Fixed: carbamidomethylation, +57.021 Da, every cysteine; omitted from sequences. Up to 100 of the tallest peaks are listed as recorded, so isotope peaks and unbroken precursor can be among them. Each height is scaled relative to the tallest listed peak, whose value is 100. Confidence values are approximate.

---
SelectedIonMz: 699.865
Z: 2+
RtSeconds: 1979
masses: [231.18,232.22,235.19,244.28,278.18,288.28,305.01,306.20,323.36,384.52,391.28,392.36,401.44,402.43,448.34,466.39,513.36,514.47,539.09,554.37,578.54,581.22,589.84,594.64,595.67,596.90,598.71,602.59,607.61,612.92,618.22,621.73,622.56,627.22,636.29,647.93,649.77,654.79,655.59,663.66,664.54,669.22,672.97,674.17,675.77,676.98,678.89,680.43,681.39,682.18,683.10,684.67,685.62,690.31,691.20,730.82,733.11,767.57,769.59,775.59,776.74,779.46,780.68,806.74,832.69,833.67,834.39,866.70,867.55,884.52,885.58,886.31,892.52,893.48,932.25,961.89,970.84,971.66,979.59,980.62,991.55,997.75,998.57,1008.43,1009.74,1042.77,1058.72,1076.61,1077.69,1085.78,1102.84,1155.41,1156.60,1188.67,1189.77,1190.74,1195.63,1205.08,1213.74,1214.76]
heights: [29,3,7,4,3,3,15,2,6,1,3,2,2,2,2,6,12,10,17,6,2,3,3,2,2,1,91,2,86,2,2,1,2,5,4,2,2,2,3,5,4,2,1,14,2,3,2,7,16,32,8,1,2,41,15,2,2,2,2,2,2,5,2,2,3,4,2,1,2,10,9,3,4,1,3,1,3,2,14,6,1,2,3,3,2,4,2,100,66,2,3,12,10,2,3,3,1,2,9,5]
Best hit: GKHPSIVCEFPK, probability 99%
Calculated mass: 1397.7126 Da; Share of listed intensity explained: 40%; Bond coverage: 8 of 11; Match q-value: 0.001; Taxon: Saccharomyces cerevisiae; Measured neutral mass: 1397.715 Da; Residues whose order the peaks leave open: G1-K2, C8-E9, P11-K12
Assignments: 244.28 y2 | 391.28 y3 | 680.43 y5 | 779.46 y6 | 892.52 y7 | 979.59 y8 | 1076.61 y9 | 539.09 y9^2 | 1213.74 y10 | 607.61 y10^2 | 323.36 b3 | 1008.43 b9 | 893.48 y7 13C | 1077.69 y9 13C | 1214.76 y10 13C

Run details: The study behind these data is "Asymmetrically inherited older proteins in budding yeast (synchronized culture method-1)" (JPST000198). organism=Saccharomyces cerevisiae. Sample details: material: daughter cells; treatment: alpha-factor synchronization; time: one cell cycle after G1 release; fraction: fraction 22. Enzyme: trypsin. Note that the instrument was LTQ Orbitrap. Fragment tolerance: 0.5 m/z.